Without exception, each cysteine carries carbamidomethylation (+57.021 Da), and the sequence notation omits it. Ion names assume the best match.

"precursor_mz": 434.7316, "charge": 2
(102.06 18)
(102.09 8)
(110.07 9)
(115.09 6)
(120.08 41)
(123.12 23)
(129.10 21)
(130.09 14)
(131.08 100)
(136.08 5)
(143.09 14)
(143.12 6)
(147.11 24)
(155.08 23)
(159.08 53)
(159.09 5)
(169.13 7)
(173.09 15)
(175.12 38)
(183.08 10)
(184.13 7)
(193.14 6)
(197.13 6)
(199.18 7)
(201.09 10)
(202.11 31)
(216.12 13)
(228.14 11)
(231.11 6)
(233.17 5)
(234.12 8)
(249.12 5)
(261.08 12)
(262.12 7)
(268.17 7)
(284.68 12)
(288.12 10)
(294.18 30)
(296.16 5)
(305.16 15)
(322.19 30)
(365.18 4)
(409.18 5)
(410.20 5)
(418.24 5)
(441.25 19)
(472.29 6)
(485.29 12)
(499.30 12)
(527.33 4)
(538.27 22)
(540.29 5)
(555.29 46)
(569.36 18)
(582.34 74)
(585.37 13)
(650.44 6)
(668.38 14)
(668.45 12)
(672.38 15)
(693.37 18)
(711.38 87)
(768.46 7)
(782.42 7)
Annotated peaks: 147.11 y1 +K; 294.18 y2 +F; 441.25 y3 +F; 555.29 y4 +N; 668.38 y5 +I; 201.09 b2 +EA; 129.10 y1-H2O; 130.09 y1-NH3; 538.27 y4-NH3; 183.08 b2-H2O; 296.16 b3-H2O; 410.20 b4-H2O; 102.06 a1; 173.09 a2; 409.18 internal NFF; 120.08 immonium F
Assignment: EAINFFK
Estimated probability: 99%
Modified residues: none
Molecular formula: C42H61N9O11
Monoisotopic mass: 867.4491 Da
Precursor mass error: -0.5 ppm
Explained intensity: 27%
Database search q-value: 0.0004
Observed mass: 867.449 Da
Stretches of unproven order: E1-A2

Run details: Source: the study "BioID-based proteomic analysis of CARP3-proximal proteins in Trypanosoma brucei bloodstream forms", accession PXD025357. Source species: Trypanosoma brucei. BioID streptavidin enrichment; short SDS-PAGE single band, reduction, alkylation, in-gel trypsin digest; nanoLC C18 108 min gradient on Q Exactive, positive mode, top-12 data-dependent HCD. Sample conditions: material: cells; time: bloodstream form. Digestion enzyme: trypsin. The spectra were recorded on Q Exactive. Where isotope peaks gave a fragment's charge, it was converted to its singly charged m/z.